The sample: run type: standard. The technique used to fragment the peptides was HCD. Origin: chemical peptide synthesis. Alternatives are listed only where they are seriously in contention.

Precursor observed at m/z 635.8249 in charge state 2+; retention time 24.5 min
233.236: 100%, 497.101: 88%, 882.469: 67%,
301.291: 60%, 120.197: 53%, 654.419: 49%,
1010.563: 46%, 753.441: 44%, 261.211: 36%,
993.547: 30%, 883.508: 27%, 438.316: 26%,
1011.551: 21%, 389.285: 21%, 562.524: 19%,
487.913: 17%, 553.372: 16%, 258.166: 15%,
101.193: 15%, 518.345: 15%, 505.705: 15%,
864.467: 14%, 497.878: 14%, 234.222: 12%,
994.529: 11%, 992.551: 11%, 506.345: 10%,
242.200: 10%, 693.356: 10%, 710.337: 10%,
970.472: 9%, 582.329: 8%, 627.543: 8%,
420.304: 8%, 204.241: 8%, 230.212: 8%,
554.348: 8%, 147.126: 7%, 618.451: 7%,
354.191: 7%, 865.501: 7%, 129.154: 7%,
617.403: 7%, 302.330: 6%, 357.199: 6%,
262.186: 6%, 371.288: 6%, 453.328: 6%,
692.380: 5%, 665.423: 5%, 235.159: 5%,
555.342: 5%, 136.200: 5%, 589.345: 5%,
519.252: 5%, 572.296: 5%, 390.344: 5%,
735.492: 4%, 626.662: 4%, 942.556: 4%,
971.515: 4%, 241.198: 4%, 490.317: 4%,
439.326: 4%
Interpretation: FLQEVTDHPGK - 0.60
Observed mass: 1269.635 Da
Fragment ions: 970.472: b8